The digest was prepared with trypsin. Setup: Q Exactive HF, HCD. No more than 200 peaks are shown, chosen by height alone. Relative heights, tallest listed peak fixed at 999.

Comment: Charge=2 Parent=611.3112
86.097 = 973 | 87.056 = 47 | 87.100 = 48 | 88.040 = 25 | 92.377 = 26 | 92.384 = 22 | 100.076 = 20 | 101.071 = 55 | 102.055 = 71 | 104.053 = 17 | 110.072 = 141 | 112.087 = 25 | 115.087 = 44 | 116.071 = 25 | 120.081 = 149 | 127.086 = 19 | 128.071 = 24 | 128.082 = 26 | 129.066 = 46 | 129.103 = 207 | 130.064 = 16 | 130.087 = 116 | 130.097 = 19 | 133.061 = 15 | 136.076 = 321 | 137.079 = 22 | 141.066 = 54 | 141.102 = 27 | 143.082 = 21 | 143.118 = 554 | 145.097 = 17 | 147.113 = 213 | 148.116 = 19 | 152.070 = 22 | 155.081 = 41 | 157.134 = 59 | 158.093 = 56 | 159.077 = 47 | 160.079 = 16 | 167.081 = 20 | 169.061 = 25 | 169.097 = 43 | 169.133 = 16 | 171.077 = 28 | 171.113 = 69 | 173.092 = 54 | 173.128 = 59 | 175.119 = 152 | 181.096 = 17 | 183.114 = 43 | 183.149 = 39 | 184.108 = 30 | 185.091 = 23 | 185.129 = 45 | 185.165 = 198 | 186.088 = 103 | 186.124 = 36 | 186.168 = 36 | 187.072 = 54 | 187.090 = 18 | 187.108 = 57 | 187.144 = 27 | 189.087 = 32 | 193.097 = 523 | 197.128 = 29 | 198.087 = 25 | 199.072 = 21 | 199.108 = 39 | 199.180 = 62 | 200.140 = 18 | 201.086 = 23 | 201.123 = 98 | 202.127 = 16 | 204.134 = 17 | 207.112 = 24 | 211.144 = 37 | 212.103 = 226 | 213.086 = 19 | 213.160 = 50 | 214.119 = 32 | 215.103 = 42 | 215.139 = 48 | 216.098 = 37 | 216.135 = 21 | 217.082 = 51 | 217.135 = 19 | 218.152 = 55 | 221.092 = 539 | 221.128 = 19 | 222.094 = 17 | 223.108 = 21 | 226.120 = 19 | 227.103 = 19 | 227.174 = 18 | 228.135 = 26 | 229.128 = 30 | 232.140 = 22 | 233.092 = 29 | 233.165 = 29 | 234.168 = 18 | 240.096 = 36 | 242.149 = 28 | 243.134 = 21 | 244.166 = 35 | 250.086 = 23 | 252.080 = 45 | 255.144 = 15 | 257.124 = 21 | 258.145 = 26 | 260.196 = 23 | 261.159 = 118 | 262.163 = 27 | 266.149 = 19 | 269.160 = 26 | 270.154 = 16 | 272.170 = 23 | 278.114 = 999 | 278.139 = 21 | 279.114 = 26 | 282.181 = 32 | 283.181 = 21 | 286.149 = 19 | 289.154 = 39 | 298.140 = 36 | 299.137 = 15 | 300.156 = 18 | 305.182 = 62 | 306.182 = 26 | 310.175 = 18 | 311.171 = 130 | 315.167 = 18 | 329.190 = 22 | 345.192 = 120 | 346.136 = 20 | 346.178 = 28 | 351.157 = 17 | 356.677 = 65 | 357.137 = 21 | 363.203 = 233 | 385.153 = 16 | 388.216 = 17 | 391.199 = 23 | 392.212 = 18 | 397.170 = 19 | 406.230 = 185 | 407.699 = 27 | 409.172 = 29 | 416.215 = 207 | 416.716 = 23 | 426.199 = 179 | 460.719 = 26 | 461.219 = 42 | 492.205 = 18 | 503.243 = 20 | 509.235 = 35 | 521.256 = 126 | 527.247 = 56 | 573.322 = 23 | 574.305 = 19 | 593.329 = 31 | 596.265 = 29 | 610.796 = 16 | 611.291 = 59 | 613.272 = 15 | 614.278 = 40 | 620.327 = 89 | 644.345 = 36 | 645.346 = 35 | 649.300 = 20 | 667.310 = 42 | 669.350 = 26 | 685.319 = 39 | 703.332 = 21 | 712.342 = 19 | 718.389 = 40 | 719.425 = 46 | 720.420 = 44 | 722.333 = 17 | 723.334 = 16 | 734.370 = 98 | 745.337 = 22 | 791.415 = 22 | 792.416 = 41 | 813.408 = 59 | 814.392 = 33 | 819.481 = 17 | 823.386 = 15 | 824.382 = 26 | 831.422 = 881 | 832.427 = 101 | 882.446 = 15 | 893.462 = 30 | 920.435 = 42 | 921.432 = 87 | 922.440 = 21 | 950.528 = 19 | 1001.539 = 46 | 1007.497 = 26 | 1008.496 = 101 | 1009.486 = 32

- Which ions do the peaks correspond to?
  147.11	y_1 +K
218.15	y_2 +A
305.18	y_3 +S
406.23	y_4 +T
521.26	y_5 +D
620.33	y_6 +V
734.37	y_7 +N
831.42	y_8 +P
416.22	y_8++
221.09	b_2 +GY
278.11	b_3 +G
391.20	b_4 +I
129.10	y_1-H2O
130.09	y_1-NH3
200.14	y_2-H2O
201.12	y_2-NH3
388.22	y_4-H2O
503.24	y_5-H2O
813.41	y_8-H2O
814.39	y_8-NH3
407.70	y_8-NH3++
193.10	a_2
363.20	a_4
141.07	int SA-H2O
143.12	int GI-CO
159.08	int SA
171.08	int TS-H2O
171.11	int GI
183.15	int IP-CO
184.11	int PN-CO
186.12	int NV-CO
187.11	int VD-CO
189.09	int TS
199.07	int DT-H2O
211.14	int IP
212.10	int PN
214.12	int NV
215.10	int VD
217.08	int DT
311.17	int PNV
426.20	int PNVD
527.25	int PNVDT
614.28	int PNVDTS
86.10	immonium L/I
87.06	immonium N
88.04	immonium D
136.08	immonium Y
87.10	immonium L/I isotope
137.08	immonium Y isotope
148.12	y_1 isotope
202.13	y_2-NH3 isotope
222.09	b_2 isotope
279.11	b_3 isotope
416.72	y_8++ isotope
832.43	y_8 isotope

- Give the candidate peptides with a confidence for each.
  - GYGIPNVDTSAK	99%

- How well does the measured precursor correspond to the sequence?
  Referenced to the computed m/z of 611.3091, the error is +3.4 ppm.